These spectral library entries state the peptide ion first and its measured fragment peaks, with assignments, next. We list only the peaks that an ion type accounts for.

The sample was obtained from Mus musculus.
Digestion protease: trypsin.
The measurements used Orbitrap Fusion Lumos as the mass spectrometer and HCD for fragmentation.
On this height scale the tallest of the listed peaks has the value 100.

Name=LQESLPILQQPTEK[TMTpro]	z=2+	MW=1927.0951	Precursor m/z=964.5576
#m/z	norm. int.	label
1358.806	12.0	y9 iso1
1357.802	11.7	y9
1147.663	8.8	y7
1034.582	11.1	y6
1017.558	6.2	y6-NH3
1016.562	4.6	y6-H2O
906.523	10.5	y5
889.501	20.8	y5-NH3
888.513	6.2	y5-H2O
778.464	100.0	y4
760.453	6.9	y4-H2O
681.408	5.1	y3
458.224	9.2	b4
452.287	14.1	int(PILQ)
451.320	62.1	y1
441.195	4.2	b4-NH3
440.215	17.5	b4-H2O
371.192	7.3	b3
370.209	6.8	int(LQQ)
353.183	8.7	b3-H2O
324.229	12.2	int(LPI)
305.214	15.8	intact tag
258.109	11.0	int(QE)
242.150	41.2	b2
240.098	4.3	int(QE-H2O)
225.123	7.6	b2-NH3
211.144	16.4	int(LP)
183.149	20.4	int(LP-CO)
Certainty: very strong, 99%

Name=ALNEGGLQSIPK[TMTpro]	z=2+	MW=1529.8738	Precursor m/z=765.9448
#m/z	norm. int.	label
1103.673	1.7	y8
876.548	4.6	y5
859.521	3.3	y5-NH3
858.536	1.7	y5-H2O
852.418	1.6	b9-H2O
748.489	10.0	y4
661.458	5.2	y3
655.341	2.2	b7
638.315	2.5	b7-NH3
627.346	1.1	a7
548.373	100.0	y2
542.259	2.5	b6
525.232	3.7	b6-NH3
514.262	1.0	a6
451.320	10.9	y1
428.214	1.7	b4
410.204	1.2	b4-H2O
358.135	2.7	int(NEGG)
357.177	1.5	int(LNE)
356.193	1.2	int(GGLQ)
339.166	1.4	int(LNE-H2O)
329.182	1.6	int(LQS)
311.172	3.2	int(LQS-H2O)
305.215	3.8	intact tag
301.114	3.5	int(NEG)
299.171	4.5	b3
244.093	5.5	int(NE)
242.150	1.2	int(LQ)
228.134	2.3	int(LN)
226.082	2.4	int(NE-H2O)
216.098	2.3	int(QS)
198.087	1.3	int(QS-H2O)
185.128	2.3	b2
157.133	3.6	a2
Certainty: very strong, 99%

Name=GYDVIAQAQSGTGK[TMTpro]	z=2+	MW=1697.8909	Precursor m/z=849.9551
#m/z	norm. int.	label
1151.634	16.4	y9
1080.596	12.4	y8
1063.572	10.2	y8-NH3
952.540	40.6	y7
881.503	17.7	y6
864.475	17.6	y6-NH3
863.489	8.7	y6-H2O
753.445	44.4	y5
666.412	33.8	y4
609.390	10.2	y3
508.342	32.2	y2
451.321	17.3	y1
435.188	22.3	b4
407.191	28.5	a4
336.119	100.0	b3
328.186	7.8	int(DVI)
313.187	6.7	int(IAQ)
305.214	10.2	intact tag
279.098	6.6	int(YD)
221.092	23.8	b2
200.103	10.0	int(AQ)
193.097	19.5	a2
136.076	8.4	immonium Y
101.071	6.5	immonium Q
Certainty: very strong, 99%

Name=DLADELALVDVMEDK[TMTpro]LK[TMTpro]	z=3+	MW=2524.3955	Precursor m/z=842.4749
#m/z	norm. int.	label
935.048	23.6	y11 2+
899.538	69.2	y10 2+
793.457	69.1	y8 2+
735.943	66.0	y7 2+
728.345	33.1	b7
686.411	33.6	y6 2+
657.313	29.0	b6
620.895	18.5	y5 2+
564.404	36.3	y2
556.372	32.8	y4 2+
544.224	46.1	b5
498.857	35.9	y3 2+
451.320	73.6	y1
429.199	46.4	int(LADE)
415.181	22.7	b4
358.161	26.9	int(DEL)
316.115	22.9	int(ADE)
305.215	40.0	intact tag
300.156	36.3	b3
245.077	42.1	int(DE)
229.118	63.5	b2
201.123	100.0	a2
187.071	14.2	int(AD)
185.128	16.6	int(LA)
157.134	10.2	int(LA-CO)
Certainty: very strong, 99%